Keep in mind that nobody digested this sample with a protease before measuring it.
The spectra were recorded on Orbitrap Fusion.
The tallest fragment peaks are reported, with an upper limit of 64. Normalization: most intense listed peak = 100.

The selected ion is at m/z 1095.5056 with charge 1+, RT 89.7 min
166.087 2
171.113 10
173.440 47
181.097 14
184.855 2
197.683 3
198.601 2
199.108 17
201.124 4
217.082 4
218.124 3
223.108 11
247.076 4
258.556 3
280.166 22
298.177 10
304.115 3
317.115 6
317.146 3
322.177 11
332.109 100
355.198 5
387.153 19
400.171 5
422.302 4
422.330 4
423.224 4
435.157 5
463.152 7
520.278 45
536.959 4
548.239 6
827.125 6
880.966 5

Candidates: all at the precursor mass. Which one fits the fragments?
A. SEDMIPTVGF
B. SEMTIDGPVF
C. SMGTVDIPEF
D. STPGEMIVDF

A; SEDMIPTVGF.

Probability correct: 99%
Annotation:
ion	m/z
y1	166.087
internal PT-28	171.113
internal PT-18	181.097
internal PT	199.108
internal TV	201.124
b2	217.082
y2	223.108
internal DM	247.076
internal PTV-18	280.166
internal PTV	298.177
a3	304.115
y3	322.177
b3	332.109
internal PTVG	355.198
y4	423.224
a4	435.157
b4	463.152
y5	520.278